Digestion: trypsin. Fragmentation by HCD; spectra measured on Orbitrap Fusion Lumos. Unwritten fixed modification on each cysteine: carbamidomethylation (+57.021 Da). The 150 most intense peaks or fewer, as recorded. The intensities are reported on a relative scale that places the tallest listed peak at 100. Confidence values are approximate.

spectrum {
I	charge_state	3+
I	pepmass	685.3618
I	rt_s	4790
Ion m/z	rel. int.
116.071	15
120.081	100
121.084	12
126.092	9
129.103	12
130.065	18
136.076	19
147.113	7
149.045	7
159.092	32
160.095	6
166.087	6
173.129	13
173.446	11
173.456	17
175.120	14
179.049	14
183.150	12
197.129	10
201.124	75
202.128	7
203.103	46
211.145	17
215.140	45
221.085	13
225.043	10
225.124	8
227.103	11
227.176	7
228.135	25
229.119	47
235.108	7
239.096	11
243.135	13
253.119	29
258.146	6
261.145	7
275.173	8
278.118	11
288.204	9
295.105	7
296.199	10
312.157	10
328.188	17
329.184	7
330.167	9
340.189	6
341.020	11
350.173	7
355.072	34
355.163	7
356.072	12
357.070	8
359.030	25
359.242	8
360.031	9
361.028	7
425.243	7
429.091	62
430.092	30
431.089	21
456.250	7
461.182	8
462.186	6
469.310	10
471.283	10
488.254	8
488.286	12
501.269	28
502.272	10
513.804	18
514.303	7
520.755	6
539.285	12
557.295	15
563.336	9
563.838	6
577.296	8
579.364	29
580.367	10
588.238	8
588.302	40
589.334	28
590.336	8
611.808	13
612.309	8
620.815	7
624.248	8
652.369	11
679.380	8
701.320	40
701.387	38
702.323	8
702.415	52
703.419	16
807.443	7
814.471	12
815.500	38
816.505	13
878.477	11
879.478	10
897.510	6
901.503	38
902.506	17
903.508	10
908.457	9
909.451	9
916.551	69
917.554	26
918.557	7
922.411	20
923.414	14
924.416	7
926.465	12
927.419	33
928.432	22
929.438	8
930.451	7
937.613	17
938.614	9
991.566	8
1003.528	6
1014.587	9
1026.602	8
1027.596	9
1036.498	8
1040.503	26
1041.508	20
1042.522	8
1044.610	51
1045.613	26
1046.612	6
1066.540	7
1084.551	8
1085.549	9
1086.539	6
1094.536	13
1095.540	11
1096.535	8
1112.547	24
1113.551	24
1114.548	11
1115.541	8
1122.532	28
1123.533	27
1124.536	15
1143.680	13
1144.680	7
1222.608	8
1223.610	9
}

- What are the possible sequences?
  #1 M[Oxidation]PEDVLPEIISILSPEQK (confident)

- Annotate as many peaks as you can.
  [(129.103, "y1-H2O"), (147.113, "y1"), (258.146, "y2-NH3"), (275.173, "y2"), (501.269, "y4"), (502.272, "y4+i"), (588.238, "b5"), (588.302, "y5"), (701.320, "b6"), (701.387, "y6"), (702.323, "b6+i"), (814.471, "y7"), (901.503, "y8"), (902.506, "y8+i"), (903.508, "y8+2i"), (927.419, "b8"), (1014.587, "y9"), (1040.503, "b9"), (1041.508, "b9+i"), (1222.608, "b11-H2O"), (1223.610, "b11-H2O+i")]